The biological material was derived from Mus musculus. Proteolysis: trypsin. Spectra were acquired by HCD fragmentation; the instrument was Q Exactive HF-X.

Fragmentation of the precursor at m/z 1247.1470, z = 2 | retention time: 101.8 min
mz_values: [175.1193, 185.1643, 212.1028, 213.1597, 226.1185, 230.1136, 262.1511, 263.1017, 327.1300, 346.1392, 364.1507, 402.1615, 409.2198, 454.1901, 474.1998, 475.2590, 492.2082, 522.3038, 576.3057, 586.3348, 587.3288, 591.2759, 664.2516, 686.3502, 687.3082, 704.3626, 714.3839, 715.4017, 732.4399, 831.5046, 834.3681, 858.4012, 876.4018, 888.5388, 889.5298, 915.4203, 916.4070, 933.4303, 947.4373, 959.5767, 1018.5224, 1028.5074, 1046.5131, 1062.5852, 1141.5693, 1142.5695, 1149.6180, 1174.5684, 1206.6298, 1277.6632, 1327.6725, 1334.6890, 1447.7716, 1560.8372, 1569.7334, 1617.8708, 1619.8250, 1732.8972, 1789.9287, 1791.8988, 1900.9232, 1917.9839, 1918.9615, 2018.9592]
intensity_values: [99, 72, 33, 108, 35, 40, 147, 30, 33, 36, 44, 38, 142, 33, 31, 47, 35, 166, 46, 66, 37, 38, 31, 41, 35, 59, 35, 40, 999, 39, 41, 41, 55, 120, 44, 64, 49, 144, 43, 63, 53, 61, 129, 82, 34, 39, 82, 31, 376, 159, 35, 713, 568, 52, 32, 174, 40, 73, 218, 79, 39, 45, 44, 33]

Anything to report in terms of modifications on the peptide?
No, nothing to report.

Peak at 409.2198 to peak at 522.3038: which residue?
With a residue mass of 113.0841, leucine or isoleucine (L/I) matches the gap of 113.0840.

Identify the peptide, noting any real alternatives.
IVFDTQGDGILGAGSCAGVPILFSR (confidence 99%)

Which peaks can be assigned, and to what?
y(1) 175.1193
y(2) 262.1511
y(3) 409.2198
y(4) 522.3038
y(6) 732.4399
y(7) 831.5046
y(8) 888.5388
y(9) 959.5767
y(10) 1062.5852
y(11) 1149.6180
y(12) 1206.6298
y(13) 1277.6632
y(14) 1334.6890
y(15) 1447.7716
y(16) 1560.8372
y(17) 1617.8708
y(18) 1732.8972
y(19) 1789.9287
y(20) 1917.9839
b(2) 213.1597
b(4) 475.2590
b(5) 576.3057
b(6) 704.3626
b(8) 876.4018
b(9) 933.4303
b(10) 1046.5131
b(6)-H2O 686.3502
b(8)-H2O 858.4012
b(9)-H2O 915.4203
b(9)-NH3 916.4070
b(10)-H2O 1028.5074
b(11)-NH3 1142.5695
a(2) 185.1643
a(10) 1018.5224
internal-TQ-H2O 212.1028
internal-TQ 230.1136
internal-FD 263.1017
internal-FDT-H2O 346.1392
internal-FDT 364.1507
internal-DTQG 402.1615
internal-FDTQ 492.2082

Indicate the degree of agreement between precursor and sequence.
The calculated value is m/z 1247.1439, and the resulting error is +2.4 ppm.

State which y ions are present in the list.
y1, y2, y3, y4, y6, y7, y8, y9, y10, y11, y12, y13, y14, y15, y16, y17, y18, y19 and y20.

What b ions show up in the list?
b2, b4, b5, b6, b8, b9 and b10.

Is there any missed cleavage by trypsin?
Missed sites: 0.